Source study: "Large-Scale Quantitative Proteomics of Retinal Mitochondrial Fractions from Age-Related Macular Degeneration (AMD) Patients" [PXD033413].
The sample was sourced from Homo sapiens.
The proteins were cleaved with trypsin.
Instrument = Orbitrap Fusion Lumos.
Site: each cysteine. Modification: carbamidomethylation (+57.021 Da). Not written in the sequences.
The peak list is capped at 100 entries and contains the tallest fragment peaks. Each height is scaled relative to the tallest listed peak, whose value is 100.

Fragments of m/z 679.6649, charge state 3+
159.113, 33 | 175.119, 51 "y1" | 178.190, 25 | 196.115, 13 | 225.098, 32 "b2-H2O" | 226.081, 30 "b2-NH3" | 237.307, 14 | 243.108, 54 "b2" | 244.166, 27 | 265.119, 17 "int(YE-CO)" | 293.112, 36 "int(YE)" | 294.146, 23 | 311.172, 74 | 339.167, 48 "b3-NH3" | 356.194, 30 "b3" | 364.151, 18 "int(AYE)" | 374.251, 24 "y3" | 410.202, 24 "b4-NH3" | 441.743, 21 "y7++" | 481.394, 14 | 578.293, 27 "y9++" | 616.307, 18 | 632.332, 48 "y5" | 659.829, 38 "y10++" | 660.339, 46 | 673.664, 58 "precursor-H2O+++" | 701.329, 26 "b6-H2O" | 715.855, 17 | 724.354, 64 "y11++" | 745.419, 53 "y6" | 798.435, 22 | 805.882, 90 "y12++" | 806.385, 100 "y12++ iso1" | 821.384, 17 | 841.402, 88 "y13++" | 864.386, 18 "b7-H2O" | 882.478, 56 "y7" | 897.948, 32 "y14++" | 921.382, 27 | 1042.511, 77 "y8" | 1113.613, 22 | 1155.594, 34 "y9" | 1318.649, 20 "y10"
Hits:
  QNIAYEYLCHLEEAKR: 0.99
Error: -2.8 ppm
Share of listed intensity explained: 76%
Cleavages seen: 12 of 15
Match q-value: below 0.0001
Protein's organism: Homo sapiens
Observed mass: 2035.973 Da